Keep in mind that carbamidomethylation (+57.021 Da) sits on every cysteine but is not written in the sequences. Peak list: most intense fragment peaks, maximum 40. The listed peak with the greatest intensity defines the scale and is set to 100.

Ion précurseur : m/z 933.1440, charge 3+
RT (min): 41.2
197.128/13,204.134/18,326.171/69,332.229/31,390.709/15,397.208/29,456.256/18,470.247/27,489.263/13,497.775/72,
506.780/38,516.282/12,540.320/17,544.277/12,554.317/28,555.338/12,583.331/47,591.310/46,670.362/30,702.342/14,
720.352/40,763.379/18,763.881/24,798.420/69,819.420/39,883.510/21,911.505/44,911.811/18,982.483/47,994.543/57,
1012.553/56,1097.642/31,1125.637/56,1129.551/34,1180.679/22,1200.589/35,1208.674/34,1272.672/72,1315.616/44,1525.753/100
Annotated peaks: 204.134 = y2 +GK, 332.229 = y3 +K, 591.310 = y6 +GSD, 720.352 = y7 +E, 819.420 = y8 +V, 982.483 = y9 +Y, 1129.551 = y10 +F, 1200.589 = y11 +A, 1315.616 = y12 +D, 1525.753 = y14 +PL, 763.379 = y14 2+, 470.247 = b4, 583.331 = b5 +L, 670.362 = b6 +S, 798.420 = b7 +Q, 911.505 = b8 +L, 456.256 = b8 2+, 1012.553 = b9 +T, 506.780 = b9 2+, 1125.637 = b10 +L, 1272.672 = b11 +M(ox), 516.282 = y5-H2O, 702.342 = y7-H2O, 390.709 = b7-H2O 2+, 994.543 = b9-H2O, 497.775 = b9-H2O 2+, 554.317 = b10-H2O 2+, 1208.674 = b11-CH4SO, 555.338 = a5, 883.510 = a8, 1097.642 = a10, 911.811 = p-CH4SO 3+, 326.171 = internal-PLD, 397.208 = internal-PLDA, 544.277 = internal-PLDAF, 763.881 = y14 2+ isotope
Candidates, best first:
- RANQLSQLTLM(ox)PLDAFYVEGSDKGK 99%
Molecular formula: C122H197N33O40S | Explained intensity: 95% | Backbone bonds with an ion: 17 of 24 | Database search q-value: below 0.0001 | Taxon: Aliivibrio salmonicida | Measured neutral mass: 2796.410 Da

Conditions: The analysed material came from Aliivibrio salmonicida LFI1238. Sample conditions: strain: LFI1238; medium: minimal medium with 1% beta-chitin as sole carbon source; time: mid-exponential phase. Proteolysis: trypsin. For these measurements the instrument was Q Exactive and fragmentation was done by HCD.